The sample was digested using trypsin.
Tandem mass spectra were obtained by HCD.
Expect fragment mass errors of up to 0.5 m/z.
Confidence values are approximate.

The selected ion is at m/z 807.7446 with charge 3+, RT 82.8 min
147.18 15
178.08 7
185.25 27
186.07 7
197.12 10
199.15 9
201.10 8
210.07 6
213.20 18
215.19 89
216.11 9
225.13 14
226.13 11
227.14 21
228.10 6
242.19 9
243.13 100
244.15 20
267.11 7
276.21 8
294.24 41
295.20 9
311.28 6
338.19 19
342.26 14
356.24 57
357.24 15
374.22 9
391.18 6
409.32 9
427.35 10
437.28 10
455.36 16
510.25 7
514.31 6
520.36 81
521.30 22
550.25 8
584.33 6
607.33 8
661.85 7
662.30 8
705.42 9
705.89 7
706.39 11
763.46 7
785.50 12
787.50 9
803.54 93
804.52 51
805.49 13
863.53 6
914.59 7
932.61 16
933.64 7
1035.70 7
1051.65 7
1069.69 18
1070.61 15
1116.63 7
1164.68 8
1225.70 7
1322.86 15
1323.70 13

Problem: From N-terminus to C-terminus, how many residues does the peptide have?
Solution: Its length is 22 residues.

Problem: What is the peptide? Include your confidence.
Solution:
1. ELLVLELSDSPGVHEPGEPEFK (confidence 99%)

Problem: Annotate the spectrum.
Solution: 147.18 -> y1, 294.24 -> y2, 520.36 -> y4, 706.39 -> y6, 803.54 -> y7, 932.61 -> y8, 1069.69 -> y9, 1225.70 -> y11, 409.32 -> y11 3+, 1322.86 -> y12, 661.85 -> y12 2+, 705.42 -> y13 2+, 243.13 -> b2, 356.24 -> b3, 455.36 -> b4, 276.21 -> y2-H2O, 785.50 -> y7-H2O, 914.59 -> y8-H2O, 1051.65 -> y9-H2O, 225.13 -> b2-H2O, 338.19 -> b3-H2O, 437.28 -> b4-H2O, 215.19 -> a2, 427.35 -> a4, 357.24 -> b3 iso1, 521.30 -> y4 iso1, 804.52 -> y7 iso1, 933.64 -> y8 iso1, 1070.61 -> y9 iso1, 1323.70 -> y12 iso1

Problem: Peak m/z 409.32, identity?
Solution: The annotation at m/z 409.32 is y11 3+, which stands for the last 11 residues (GVHEPGEPEFK), charge 3+.

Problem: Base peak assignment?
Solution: Ion: b2. m/z: 243.13. Corresponds to the first 2 residues (EL), charge 1+.

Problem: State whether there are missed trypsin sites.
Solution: No site was missed.